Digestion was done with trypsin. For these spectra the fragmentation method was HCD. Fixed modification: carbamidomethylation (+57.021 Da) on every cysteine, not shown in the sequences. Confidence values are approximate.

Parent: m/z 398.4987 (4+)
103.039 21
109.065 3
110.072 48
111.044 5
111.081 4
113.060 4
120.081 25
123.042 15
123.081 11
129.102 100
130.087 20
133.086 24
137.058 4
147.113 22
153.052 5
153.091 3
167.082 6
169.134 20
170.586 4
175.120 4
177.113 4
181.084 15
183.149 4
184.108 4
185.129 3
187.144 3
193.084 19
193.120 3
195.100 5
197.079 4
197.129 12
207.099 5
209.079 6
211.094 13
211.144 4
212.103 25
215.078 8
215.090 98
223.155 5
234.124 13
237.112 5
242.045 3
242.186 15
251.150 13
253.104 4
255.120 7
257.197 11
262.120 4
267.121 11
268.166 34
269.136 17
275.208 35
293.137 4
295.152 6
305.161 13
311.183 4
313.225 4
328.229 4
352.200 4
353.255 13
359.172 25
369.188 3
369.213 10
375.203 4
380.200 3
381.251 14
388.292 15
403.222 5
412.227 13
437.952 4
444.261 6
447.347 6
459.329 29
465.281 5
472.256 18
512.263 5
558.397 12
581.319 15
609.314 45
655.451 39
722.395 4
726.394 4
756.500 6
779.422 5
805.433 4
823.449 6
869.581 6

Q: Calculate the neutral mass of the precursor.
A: The m/z less the proton mass (1.00728), all multiplied by 4, is 1589.966 Da.

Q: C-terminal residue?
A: Lysine, K.

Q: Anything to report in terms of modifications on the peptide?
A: No, there is none to report.

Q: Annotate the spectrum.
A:
147.113: y1+ +K
275.208: y2+ +K
388.292: y3+ +I
459.329: y4+ +A
558.397: y5+ +V
655.451: y6+ +P
328.229: y6++
756.500: y7+ +T
869.581: y8+ +L
211.144: b2+ +IP
472.256: b4+ +NF
722.395: b6+ +LH
129.102: y1-H2O+
130.087: y1-NH3+
257.197: y2-H2O+
183.149: a2+
444.261: a4+
268.166: internal PVA
313.225: internal AIK
352.200: internal HLT
359.172: internal PNF
369.213: internal TPVA
375.203: internal NFL
381.251: internal PVAI
465.281: internal LHLT
512.263: internal NFLH
609.314: internal PNFLH
110.072: imm(H)
120.081: imm(F)

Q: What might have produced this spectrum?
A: {"IPNFLHLTPVAIKK": "99%"}

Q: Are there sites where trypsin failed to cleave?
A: 1; cleavage was missed after K13.

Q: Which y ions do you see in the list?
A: y1, y2, y3, y4, y5, y6, y7 and y8.